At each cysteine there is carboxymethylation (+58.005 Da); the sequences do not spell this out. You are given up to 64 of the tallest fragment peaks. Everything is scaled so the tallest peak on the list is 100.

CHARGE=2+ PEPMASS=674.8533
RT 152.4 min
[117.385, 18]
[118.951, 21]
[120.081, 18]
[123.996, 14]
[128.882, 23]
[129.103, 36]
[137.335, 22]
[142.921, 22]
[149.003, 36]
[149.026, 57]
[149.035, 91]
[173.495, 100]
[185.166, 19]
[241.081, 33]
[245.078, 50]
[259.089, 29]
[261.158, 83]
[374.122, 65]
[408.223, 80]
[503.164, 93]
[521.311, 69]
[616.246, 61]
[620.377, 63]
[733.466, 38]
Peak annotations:
120.08  imm(F)
129.10  y1-H2O
245.08  b2
261.16  y2
374.12  b3
408.22  y3
503.16  b4
521.31  y4
616.25  b5
620.38  y5
733.47  y6
Candidates:
  [Formyl]-SEEELLVIFNK (probable)
Mods: formylation on the N-terminus
Calculated monoisotopic mass: 1347.6922 Da
Precursor error: -0.1 ppm
Explained intensity: 57%
From protein: Cell growth-regulating nucleolar protein (LYAR, Q9NX58)
Species: Homo sapiens
Observed mass: 1347.692 Da
Order not fixed by the main ion series: S1-E2, N10-K11

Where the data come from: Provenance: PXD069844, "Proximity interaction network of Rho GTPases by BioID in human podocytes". The sample originates from Homo sapiens. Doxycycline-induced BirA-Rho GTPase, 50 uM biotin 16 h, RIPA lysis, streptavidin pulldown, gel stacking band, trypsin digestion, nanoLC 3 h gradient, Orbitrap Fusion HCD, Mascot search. Conditions of this sample: material: immortalized podocytes, streptavidin pulldown. Digest: trypsin. Mass spectrometer: Orbitrap Fusion.